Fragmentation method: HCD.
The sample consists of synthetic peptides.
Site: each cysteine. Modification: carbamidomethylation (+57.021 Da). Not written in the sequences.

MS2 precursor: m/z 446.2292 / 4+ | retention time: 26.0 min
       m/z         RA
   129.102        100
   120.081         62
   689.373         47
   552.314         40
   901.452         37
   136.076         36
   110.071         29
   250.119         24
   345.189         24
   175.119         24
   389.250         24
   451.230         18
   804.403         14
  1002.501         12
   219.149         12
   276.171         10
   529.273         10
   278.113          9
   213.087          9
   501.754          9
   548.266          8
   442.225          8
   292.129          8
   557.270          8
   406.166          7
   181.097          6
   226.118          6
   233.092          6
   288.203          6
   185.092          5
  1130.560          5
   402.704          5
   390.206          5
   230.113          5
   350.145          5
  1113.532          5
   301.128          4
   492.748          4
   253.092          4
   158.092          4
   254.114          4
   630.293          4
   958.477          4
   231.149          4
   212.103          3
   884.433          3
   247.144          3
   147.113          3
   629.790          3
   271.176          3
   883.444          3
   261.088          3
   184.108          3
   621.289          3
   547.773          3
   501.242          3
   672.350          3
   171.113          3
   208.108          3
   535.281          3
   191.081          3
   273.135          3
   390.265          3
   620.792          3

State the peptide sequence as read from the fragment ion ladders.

Charge 4+ and m/z 446.2292 put the neutral mass of the precursor at 1780.888 Da.

y ions in order from the C-terminus, measured from water plus a proton (19.018):
y1 175.119: +156.101 = R
y2 288.203: +113.084 = L/I
y3 389.250: +101.047 = T
y4 552.314: +163.064 = Y
y5 689.373: +137.059 = H
y6 804.403: +115.030 = D
y7 901.452: +97.049 = P
y8 1002.501: +101.049 = T
y9 1130.560: +128.059 = Q
Last y ion to whole peptide (MH+): 651.33 = a gap that this step does not resolve

Putting the steps together: [651.33]QTPDHYTLR. This is not a full sequence. L = Leu or Ile.

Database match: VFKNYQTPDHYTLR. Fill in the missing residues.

- VFKNY: calculated 651.338, observed 651.33
Peptide mass: 1780.890 Da (calculated).

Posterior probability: 99%
Peak assignments: [(120.081, "Imm-F"), (689.373, "y5"), (552.314, "y4"), (901.452, "y7"), (136.076, "Imm-Y"), (110.071, "Imm-H"), (250.119, "NY-CO internal"), (345.189, "y5(2+)"), (175.119, "y1"), (389.250, "y3"), (451.230, "y7(2+)"), (804.403, "y6"), (1002.501, "y8"), (219.149, "a2"), (276.171, "FK internal"), (278.113, "NY internal"), (213.087, "PD internal"), (501.754, "y8(2+)"), (442.225, "y7-H2O(2+)"), (292.129, "YQ internal"), (557.270, "y9-NH3(2+)"), (288.203, "y2"), (185.092, "PD-CO internal"), (1130.560, "y9"), (402.704, "y6(2+)"), (230.113, "QT internal"), (350.145, "PDH internal"), (1113.532, "y9-NH3"), (301.128, "HY internal"), (492.748, "y8-H2O(2+)"), (253.092, "DH internal"), (158.092, "y1-NH3"), (212.103, "QT-H2O internal"), (884.433, "y7-NH3"), (247.144, "b2"), (271.176, "y2-NH3"), (883.444, "y7-H2O"), (672.350, "y5-NH3"), (273.135, "HY-CO internal")]